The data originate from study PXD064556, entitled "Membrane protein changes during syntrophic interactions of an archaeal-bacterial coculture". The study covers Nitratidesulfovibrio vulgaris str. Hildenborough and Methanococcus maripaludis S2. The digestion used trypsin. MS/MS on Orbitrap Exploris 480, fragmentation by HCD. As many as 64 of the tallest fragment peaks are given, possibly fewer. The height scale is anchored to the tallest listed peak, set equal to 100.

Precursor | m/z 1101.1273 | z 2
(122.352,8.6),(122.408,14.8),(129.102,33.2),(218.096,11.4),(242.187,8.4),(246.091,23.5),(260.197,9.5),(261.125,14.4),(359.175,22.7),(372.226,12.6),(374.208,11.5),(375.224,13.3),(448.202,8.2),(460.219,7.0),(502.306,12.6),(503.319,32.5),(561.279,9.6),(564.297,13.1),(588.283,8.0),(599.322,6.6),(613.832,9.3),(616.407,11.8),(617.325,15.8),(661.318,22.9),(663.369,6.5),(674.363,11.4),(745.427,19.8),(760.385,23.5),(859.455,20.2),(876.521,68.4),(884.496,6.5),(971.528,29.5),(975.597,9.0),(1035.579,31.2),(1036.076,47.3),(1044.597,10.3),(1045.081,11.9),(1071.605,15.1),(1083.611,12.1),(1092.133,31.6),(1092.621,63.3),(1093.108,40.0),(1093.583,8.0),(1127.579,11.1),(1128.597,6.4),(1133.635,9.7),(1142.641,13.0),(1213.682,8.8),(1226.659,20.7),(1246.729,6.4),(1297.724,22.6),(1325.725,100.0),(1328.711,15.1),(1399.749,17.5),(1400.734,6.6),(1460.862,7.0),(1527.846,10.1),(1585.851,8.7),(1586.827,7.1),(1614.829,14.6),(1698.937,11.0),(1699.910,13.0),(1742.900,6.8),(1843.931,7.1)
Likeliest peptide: EQFRIPINEVVPYIKDKL (very high)
Theoretical neutral mass: 2200.2256 Da; Intensity explained: 55%; Bond coverage: 11 of 17; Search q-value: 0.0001; Species: Methanococcus maripaludis; Neutral mass: 2200.240 Da; Order taken from the database: E1-R4, P6-I7, N8-E9, P12-Y13
What each peak is: [(1325.725, "b(11)"), (876.521, "y(7)"), (1092.621, "prec-17(2+)"), (1036.076, "b(17)(2+)+i"), (503.319, "y(4)"), (1035.579, "b(17)(2+)"), (971.528, "b(16)(2+)"), (1297.724, "a(11)"), (1226.659, "b(10)"), (745.427, "int(PYIKDK)"), (261.125, "int(PY)"), (375.224, "y(3)"), (564.297, "b(9)(2+)"), (372.226, "int(KDK)"), (502.306, "int(PYIK)"), (616.407, "y(5)"), (374.208, "int(PYI)"), (674.363, "b(5)"), (1127.579, "b(9)"), (1698.937, "b(14)"), (561.279, "b(4)"), (260.197, "y(2)"), (613.832, "b(10)(2+)"), (975.597, "y(8)"), (1585.851, "b(13)"), (242.187, "y(2)-18"), (663.369, "b(11)(2+)"), (884.496, "b(7)")]
Likely also present: NMITGASQADAAVLVVNVDDAK, charge 2, m/z 1101.56; its peaks: b(2) 246.091, b(3) 359.175, y(4) 448.202, b(6) 588.283, y(6) 661.318, y(7) 760.385, y(8) 859.455, y(10) 1071.605, y(11) 1142.641, y(12) 1213.682, y(13) 1328.711, y(14) 1399.749, y(16) 1614.829, y(18) 1742.900